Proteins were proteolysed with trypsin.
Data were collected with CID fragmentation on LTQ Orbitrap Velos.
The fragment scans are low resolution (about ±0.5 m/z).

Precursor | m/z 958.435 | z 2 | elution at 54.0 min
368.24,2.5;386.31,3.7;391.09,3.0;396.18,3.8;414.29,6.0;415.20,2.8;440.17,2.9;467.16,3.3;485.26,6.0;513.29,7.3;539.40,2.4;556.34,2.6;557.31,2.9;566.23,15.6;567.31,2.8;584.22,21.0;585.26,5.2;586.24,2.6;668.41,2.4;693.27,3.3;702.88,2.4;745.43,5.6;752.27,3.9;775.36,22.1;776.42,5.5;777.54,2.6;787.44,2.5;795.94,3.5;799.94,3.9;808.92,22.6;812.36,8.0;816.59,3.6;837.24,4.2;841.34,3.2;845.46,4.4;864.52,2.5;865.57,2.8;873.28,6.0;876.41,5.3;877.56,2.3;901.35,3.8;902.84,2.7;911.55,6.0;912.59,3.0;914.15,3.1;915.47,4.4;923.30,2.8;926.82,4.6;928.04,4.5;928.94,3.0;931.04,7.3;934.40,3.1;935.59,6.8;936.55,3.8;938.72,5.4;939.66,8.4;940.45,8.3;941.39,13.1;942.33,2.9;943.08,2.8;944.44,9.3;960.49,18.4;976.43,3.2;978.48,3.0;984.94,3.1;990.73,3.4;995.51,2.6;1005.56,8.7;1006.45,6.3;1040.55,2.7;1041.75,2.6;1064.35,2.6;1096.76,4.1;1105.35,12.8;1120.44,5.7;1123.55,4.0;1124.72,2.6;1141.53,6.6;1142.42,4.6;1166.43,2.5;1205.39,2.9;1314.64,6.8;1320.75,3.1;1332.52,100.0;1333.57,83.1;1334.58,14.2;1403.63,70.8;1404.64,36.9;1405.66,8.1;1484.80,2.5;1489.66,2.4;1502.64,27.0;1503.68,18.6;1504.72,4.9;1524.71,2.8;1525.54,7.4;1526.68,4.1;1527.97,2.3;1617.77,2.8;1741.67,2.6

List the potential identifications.
DGAGIVAPDDETPTWSER, probability 99%

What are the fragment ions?
391.09 y3; 396.18 b5-H2O; 414.29 b5; 485.26 a6; 513.29 b6; 556.34 a7; 566.23 b7-H2O; 567.31 b7-H2O iso1; 584.22 b7; 585.26 b7 iso1; 775.36 y6; 776.42 y6 iso1; 876.41 y7; 877.56 y7 iso1; 1005.56 y8; 1006.45 y8 iso1; 1040.55 b11; 1120.44 y9; 1123.55 b12-H2O; 1124.72 b12-H2O iso1; 1141.53 b12; 1142.42 b12 iso1; 1314.64 y11-H2O; 1332.52 y11; 1333.57 y11 iso1; 1403.63 y12; 1404.64 y12 iso1; 1502.64 y13; 1503.68 y13 iso1; 1741.67 b17

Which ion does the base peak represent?
Assignment for m/z 1332.52: y11, i.e. the last 11 residues (PDDETPTWSER), charge 1+.

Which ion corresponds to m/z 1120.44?
The peak at m/z 1120.44 is assigned to y9, which represents the last 9 residues (DETPTWSER), charge 1+.